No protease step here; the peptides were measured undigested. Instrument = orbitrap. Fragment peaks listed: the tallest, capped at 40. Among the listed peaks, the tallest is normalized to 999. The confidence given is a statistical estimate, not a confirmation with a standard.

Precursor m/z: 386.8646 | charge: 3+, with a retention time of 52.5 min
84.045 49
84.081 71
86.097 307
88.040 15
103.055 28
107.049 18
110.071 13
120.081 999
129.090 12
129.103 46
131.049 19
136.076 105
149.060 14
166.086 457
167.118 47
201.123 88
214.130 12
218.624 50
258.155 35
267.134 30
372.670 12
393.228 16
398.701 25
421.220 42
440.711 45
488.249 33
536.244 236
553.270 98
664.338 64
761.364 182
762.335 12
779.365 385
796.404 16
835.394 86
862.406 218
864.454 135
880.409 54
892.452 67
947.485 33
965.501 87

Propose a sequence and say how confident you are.
RTYDKDITF (secure)

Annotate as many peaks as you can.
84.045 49 ?
84.081 71 K-17 immonium
86.097 307 L/I immonium
88.040 15 D immonium
103.055 28 ?
107.049 18 ?
110.071 13 ?
120.081 999 F immonium
129.090 12 ?
129.103 46 ?
131.049 19 ?
136.076 105 Y immonium
149.060 14 ?
166.086 457 y1
167.118 47 ?
201.123 88 ?
214.130 12 ?
218.624 50 ?
258.155 35 b2
267.134 30 y2
372.670 12 ?
393.228 16 a3
398.701 25 ?
421.220 42 b3
440.711 45 ?
488.249 33 b8-18^2
536.244 236 b4
553.270 98 ?
664.338 64 b5
761.364 182 ?
762.335 12 b6-17
779.365 385 b6
796.404 16 ?
835.394 86 ?
862.406 218 ?
864.454 135 a7
880.409 54 ?
892.452 67 b7
947.485 33 ?
965.501 87 ?

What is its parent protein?
Calcipressin-1 (RCAN1, P53805), residues 92 to 100.

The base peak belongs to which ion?
Peak m/z 120.081 -> F immonium: the immonium ion of phenylalanine.